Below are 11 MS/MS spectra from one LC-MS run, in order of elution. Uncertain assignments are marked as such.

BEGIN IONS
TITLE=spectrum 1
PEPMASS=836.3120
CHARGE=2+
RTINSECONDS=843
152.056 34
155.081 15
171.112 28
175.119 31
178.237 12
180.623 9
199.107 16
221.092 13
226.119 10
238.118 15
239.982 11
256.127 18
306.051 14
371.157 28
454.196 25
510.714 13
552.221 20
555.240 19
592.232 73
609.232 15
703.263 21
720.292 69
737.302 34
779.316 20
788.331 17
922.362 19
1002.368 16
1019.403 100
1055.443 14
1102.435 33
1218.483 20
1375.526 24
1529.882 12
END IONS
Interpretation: TPGTDT(ph)PSDQPC(cam)C(cam)R
Reliability: 0.95
Mods: phosphorylation on T6, carbamidomethylation on C12 and carbamidomethylation on C13
Chemical formula: C61H99N20O29PS2
Protein match: SH3-domain GRB2-like 3 (Sh3gl3, A0A0R4J0B8)
Residues: 278-291
Taxon: Mus musculus
Annotation: 175.119 (y1) | 592.232 (y4) | 720.292 (y5) | 1019.403 (y8) | 199.107 (b2) | 256.127 (b3) | 703.263 (y5-NH3) | 1002.368 (y8-NH3) | 1102.435 (y9-H3PO4) | 609.232 (y10-H3PO4 2+) | 1375.526 (y12-H3PO4) | 238.118 (b3-H2O) | 454.196 (b5-H2O) | 555.240 (b6-H3PO4) | 171.112 (a2) | 155.081 (internal-PG) | 226.119 (internal-QP) | 371.157 (internal-PGTD)

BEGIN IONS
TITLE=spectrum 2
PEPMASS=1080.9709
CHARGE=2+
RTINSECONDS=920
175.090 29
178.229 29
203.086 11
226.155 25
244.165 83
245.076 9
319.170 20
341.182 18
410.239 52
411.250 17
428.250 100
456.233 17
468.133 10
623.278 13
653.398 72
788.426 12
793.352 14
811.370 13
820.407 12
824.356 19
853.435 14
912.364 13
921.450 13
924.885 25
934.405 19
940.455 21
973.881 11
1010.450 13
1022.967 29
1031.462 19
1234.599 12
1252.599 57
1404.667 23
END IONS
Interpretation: DSLSTHTS(ph)PSQSPNSVHGSR
Reliability: 0.65
Runners-up: DSLS(ph)THTSPSQSPNSVHGSR - 0.05; DS(ph)LSTHTSPSQSPNSVHGSR - 0.05; DSLST(ph)HTSPSQSPNSVHGSR - 0.05; another sequence or form - 0.20
Protein match: Rabenosyn-5 (Rbsn, Q80Y56)
Residues: 207-226
Taxon: Mus musculus
Annotation, taking the likeliest candidate: 319.170 (y3) | 456.233 (y4) | 853.435 (y8) | 940.455 (y9) | 1252.599 (y12) | 1234.599 (y12-H2O) | 623.278 (b6-H2O) | 811.370 (b8-H3PO4)

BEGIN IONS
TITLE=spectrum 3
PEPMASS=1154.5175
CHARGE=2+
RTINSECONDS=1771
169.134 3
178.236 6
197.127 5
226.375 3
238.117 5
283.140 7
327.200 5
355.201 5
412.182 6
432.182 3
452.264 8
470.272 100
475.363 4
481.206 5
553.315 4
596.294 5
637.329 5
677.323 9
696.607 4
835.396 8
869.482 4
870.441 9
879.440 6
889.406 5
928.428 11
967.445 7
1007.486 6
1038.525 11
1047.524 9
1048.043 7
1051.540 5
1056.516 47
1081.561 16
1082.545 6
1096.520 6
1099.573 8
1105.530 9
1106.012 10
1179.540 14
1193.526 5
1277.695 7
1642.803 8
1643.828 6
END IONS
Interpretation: VPSAPGQES(ph)PVPDTKST(ph)PPTR
Reliability: 0.80
Runners-up: VPSAPGQES(ph)PVPDTKS(ph)TPPTR - 0.05; another sequence or form - 0.15
Protein match: Microtubule-associated protein 1A (Map1a, Q9QYR6)
Residues: 1781-1801
Taxon: Mus musculus
Annotation, taking the likeliest candidate: 470.272 (y4) | 967.445 (y8) | 1179.540 (y10) | 197.127 (b2) | 355.201 (b4) | 637.329 (b7) | 452.264 (y4-H2O) | 553.315 (y5-H3PO4) | 869.482 (y8-H3PO4) | 1081.561 (y10-H3PO4) | 1277.695 (y12-H3PO4) | 928.428 (y17-H3PO4 2+) | 1007.486 (y19-H3PO4 2+) | 835.396 (b9-H3PO4) | 169.134 (a2) | 327.200 (a4) | 1105.530 (p-H3PO4 2+) | 283.140 (internal-PGQ) | 412.182 (internal-PGQE)

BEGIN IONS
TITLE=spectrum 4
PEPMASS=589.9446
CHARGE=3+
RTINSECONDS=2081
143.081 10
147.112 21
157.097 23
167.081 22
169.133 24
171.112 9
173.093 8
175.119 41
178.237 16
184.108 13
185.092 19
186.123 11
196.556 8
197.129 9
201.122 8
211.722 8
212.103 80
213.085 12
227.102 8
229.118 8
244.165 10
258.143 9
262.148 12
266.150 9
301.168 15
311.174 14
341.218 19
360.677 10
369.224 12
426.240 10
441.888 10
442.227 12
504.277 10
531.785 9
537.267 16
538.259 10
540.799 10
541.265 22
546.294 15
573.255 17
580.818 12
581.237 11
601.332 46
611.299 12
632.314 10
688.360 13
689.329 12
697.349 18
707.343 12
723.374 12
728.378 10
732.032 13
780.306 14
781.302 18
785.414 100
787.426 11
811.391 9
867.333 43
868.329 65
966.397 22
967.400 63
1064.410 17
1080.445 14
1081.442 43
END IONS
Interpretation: TSSKESS(ph)PVPSPTLDR
Reliability: 0.55
Runners-up: TSSKES(ph)SPVPSPTLDR - 0.15; TS(ph)SKESSPVPSPTLDR - 0.05; T(ph)SSKESSPVPSPTLDR - 0.05; another sequence or form - 0.20
Protein match: Spectrin beta chain, non-erythrocytic 1 (Sptbn1, Q62261)
Residues: 2158-2173
Taxon: Mus musculus
Annotation, taking the likeliest candidate: 175.119 (y1) | 504.277 (y4) | 601.332 (y5) | 301.168 (y5 2+) | 688.360 (y6) | 785.414 (y7) | 611.299 (internal-PSPTLD)

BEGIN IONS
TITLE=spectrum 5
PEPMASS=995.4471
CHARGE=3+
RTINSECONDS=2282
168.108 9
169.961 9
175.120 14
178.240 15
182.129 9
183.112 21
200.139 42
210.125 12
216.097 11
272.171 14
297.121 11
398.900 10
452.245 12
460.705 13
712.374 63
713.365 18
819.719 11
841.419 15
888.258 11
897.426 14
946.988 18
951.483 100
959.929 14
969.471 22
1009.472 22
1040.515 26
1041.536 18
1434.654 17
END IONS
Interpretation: QVLEGQSQVVEDAS(ph)PC(cam)HAQEPQSQPR
Reliability: 0.75
Runners-up: QVLEGQS(ph)QVVEDASPC(cam)HAQEPQSQPR - 0.15
Protein match: 1-aminocyclopropane-1-carboxylate synthase-like protein 1 (Accs, A2AIG8)
Residues: 477-502
Taxon: Mus musculus
Annotation, taking the likeliest candidate: 175.120 (y1) | 272.171 (y2) | 712.374 (y6) | 841.419 (y7) | 969.471 (y8) | 1040.515 (y9) | 1434.654 (y12) | 210.125 (b2-H2O) | 452.245 (b4-H2O) | 951.483 (b9-H2O) | 200.139 (a2) | 216.097 (internal-QS)

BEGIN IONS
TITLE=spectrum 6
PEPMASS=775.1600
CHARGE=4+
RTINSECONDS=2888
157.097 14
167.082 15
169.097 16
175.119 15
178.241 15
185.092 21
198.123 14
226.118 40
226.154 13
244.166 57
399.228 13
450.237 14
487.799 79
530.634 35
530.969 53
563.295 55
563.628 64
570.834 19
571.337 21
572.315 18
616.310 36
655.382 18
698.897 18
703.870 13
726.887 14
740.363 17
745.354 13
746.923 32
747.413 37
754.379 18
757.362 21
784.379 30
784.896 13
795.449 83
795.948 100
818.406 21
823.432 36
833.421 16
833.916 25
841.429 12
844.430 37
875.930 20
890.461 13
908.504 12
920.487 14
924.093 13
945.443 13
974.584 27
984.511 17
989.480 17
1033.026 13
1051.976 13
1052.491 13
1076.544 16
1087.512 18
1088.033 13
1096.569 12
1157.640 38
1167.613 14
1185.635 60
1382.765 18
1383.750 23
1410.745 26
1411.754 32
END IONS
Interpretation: AATATRPPGPPPAPQPPSPAPS(ph)PPPRPALAR
Reliability: 0.90
Mods: phosphorylation on S22
Chemical formula: C136H218N41O40P
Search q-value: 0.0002
Protein match: Proline-rich AKT1 substrate 1 (Akt1s1, Q9D1F4)
Residues: 71-101
Taxon: Mus musculus
Annotation: 175.119 (y1) | 974.584 (y9) | 487.799 (y9 2+) | 703.870 (y13 2+) | 844.430 (y16 2+) | 563.295 (y16 3+) | 572.315 (b6) | 823.432 (b9) | 920.487 (b10) | 1185.635 (b13) | 1410.745 (b15) | 570.834 (y11-H3PO4 2+) | 746.923 (y15-H3PO4 2+) | 795.449 (y16-H3PO4 2+) | 226.118 (b3-H2O) | 1096.569 (b12-H2O) | 1167.613 (b13-H2O) | 1157.640 (a13) | 450.237 (internal-PPSPA) | 563.628 (y16 3+ M+1) | 571.337 (y11-H3PO4 2+ M+1) | 795.948 (y16-H3PO4 2+ M+1) | 1411.754 (b15 M+1)

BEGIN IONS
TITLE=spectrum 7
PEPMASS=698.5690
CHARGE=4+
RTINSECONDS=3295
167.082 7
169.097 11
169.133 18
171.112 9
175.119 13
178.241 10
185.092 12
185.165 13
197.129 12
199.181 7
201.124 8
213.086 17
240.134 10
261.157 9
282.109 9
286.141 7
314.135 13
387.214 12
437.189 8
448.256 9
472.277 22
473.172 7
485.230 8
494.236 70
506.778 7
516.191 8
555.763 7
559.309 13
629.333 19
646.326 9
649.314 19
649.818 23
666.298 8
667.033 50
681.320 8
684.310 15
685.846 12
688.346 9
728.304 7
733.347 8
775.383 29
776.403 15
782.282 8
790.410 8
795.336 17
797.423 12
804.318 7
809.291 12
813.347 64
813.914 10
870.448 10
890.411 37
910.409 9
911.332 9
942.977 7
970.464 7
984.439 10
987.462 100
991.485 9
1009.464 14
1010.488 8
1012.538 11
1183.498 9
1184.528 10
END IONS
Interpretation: GHAGNPC(cam)DPTDEGIFISKVS(ph)PTGAAGR
Reliability: 0.85
Runners-up: another sequence or form - 0.15
Mods: carbamidomethylation on C7 and phosphorylation on S20
Chemical formula: C114H180N35O43PS
Protein match: Protein scribble homolog (Scrib, Q80U72)
Residues: 1107-1133
Taxon: Mus musculus
Annotation: 175.119 (y1) | 629.333 (y7) | 555.763 (y11 2+) | 685.846 (y13 2+) | 684.310 (y26 4+) | 437.189 (b5) | 809.291 (b8) | 797.423 (y9-H3PO4) | 1012.538 (y11-H3PO4) | 506.778 (y11-H3PO4 2+) | 942.977 (y19-H3PO4 2+)

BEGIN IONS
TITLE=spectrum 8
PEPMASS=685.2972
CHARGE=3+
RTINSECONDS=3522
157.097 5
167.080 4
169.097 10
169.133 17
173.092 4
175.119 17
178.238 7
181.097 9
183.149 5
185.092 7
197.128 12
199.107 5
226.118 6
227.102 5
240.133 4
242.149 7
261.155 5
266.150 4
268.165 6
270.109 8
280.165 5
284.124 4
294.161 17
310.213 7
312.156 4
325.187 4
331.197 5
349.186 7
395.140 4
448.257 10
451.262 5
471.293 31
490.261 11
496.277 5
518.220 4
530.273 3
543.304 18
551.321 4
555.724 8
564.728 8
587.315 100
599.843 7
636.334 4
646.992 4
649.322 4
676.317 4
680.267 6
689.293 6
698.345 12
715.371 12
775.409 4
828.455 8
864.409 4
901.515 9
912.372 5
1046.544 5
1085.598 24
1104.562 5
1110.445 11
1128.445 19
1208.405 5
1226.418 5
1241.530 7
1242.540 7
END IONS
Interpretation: S(ph)AEC(cam)LHMTSELQPSLDR
Reliability: 0.85
Runners-up: another sequence or form - 0.15
Mods: phosphorylation on S1 and carbamidomethylation on C4
Chemical formula: C80H133N24O33PS2
Protein match: Regulating synaptic membrane exocytosis protein 1 (Rims1, Q99NE5)
Residues: 866-882
Taxon: Mus musculus
Annotation: 175.119 (y1) | 490.261 (y4) | 587.315 (y5) | 294.161 (y5 2+) | 715.371 (y6) | 828.455 (y7) | 1226.418 (b10) | 698.345 (y6-NH3) | 349.186 (y6-H2O 2+) | 270.109 (b3-H3PO4) | 912.372 (b8-H3PO4) | 1128.445 (b10-H3PO4) | 1208.405 (b10-H2O) | 564.728 (b10-H3PO4 2+) | 1241.530 (b11-H3PO4) | 157.097 (internal-PS-CO) | 167.080 (internal-PS-H2O) | 185.092 (internal-PS) | 226.118 (internal-QP) | 242.149 (internal-LQ) | 1242.540 (b11-H3PO4 M+1)

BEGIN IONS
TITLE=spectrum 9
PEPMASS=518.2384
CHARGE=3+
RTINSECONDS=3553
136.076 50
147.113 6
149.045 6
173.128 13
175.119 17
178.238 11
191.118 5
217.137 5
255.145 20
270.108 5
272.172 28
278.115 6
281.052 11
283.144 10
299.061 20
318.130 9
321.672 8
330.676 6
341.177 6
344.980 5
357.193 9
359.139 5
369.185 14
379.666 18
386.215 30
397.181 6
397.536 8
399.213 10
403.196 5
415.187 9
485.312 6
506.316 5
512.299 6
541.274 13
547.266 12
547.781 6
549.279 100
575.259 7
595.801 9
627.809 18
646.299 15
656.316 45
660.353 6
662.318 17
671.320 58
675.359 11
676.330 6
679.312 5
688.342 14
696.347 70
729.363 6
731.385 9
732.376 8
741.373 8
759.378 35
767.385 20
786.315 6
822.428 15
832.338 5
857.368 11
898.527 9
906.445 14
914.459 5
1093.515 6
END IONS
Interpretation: LSS(ph)RDFAFYNPR
Reliability: 0.95
Mods: phosphorylation on S3
Chemical formula: C67H98N19O22P
Protein match: Rho GTPase-activating protein 32 (Arhgap32, Q811P8)
Residues: 1687-1698
Taxon: Mus musculus
Annotation: 175.119 (y1) | 272.172 (y2) | 386.215 (y3) | 549.279 (y4) | 696.347 (y5) | 767.385 (y6) | 914.459 (y7) | 786.315 (b6) | 255.145 (y2-NH3) | 369.185 (y3-NH3) | 627.809 (y10-H3PO4 2+) | 671.320 (y11-H3PO4 2+) | 541.274 (b5-H3PO4) | 688.342 (b6-H3PO4) | 759.378 (b7-H3PO4) | 906.445 (b8-H3PO4) | 173.128 (a2) | 278.115 (internal-YN) | 136.076 (immonium Y)

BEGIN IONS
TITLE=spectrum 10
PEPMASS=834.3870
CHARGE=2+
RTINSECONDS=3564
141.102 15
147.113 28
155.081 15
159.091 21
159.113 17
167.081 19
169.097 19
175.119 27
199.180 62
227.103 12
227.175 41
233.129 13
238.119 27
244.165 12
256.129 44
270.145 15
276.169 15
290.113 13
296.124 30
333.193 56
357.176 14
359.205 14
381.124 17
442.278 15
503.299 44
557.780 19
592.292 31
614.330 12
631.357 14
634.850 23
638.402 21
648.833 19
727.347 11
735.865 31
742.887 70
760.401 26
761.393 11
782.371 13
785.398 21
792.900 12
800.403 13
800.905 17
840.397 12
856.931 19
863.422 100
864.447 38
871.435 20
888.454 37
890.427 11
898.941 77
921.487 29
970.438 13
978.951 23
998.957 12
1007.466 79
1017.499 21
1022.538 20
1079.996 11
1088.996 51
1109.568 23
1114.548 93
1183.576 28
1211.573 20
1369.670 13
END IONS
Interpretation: VSSLS(ph)PEQEQGLWK
Reliability: 0.99
Mods: phosphorylation on S5
Chemical formula: C70H111N18O27P
Protein match: Protein FAM76B (Fam76b, Q80XP8)
Residues: 189-202
Taxon: Mus musculus
Annotation: 147.113 (y1) | 333.193 (y2) | 503.299 (y4) | 631.357 (y5) | 760.401 (y6) | 888.454 (y7) | 1017.499 (y8) | 1114.548 (y9) | 557.780 (y9 2+) | 614.330 (y5-NH3) | 871.435 (y7-NH3) | 1183.576 (y10-H3PO4) | 592.292 (y10-H3PO4 2+) | 648.833 (y11-H3PO4 2+) | 735.865 (y13-H3PO4 2+) | 169.097 (b2-H2O) | 256.129 (b3-H2O) | 159.113 (a2) | 785.398 (p-H3PO4 2+) | 159.091 (immonium W)

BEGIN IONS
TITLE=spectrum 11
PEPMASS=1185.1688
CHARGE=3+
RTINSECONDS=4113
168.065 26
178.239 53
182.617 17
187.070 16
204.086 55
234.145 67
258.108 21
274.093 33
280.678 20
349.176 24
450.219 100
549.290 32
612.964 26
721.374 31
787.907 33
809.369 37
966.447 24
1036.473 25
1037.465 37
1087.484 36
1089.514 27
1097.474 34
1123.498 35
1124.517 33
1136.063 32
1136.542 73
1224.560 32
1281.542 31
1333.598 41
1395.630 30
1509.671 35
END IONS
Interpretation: LSQTAS(ph)EDSDVFGEADAIQNNGTSAEDTAVTDSK
Reliability: 0.25
Runners-up: LS(ph)QTASEDSDVFGEADAIQNNGTSAEDTAVTDSK - 0.25; LSQTASEDS(ph)DVFGEADAIQNNGTSAEDTAVTDSK - 0.20; LSQT(ph)ASEDSDVFGEADAIQNNGTSAEDTAVTDSK - 0.15
Protein match: Myelin basic protein (Mbp, P04370)
Residues: 35-68
Taxon: Mus musculus
Annotation, taking the likeliest candidate: 234.145 (y2) | 349.176 (y3) | 450.219 (y4) | 549.290 (y5) | 721.374 (y7) | 1036.473 (y10) | 1123.498 (y11) | 1224.560 (y12) | 1395.630 (y14) | 1509.671 (y15) | 1097.474 (y22 2+) | 258.108 (internal-GEA)

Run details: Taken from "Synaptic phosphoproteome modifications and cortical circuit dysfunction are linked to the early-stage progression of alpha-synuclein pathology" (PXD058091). organism=Mus musculus. Sample details: strain: C57; material: sensorimotor cortex homogenate; treatment: alpha-synuclein preformed fibrils; time: 3 months post-injection; extract: phosphopeptide enrichment (PolyMAC). For digestion, trypsin was used. Acquisition: HCD on Orbitrap Fusion Lumos.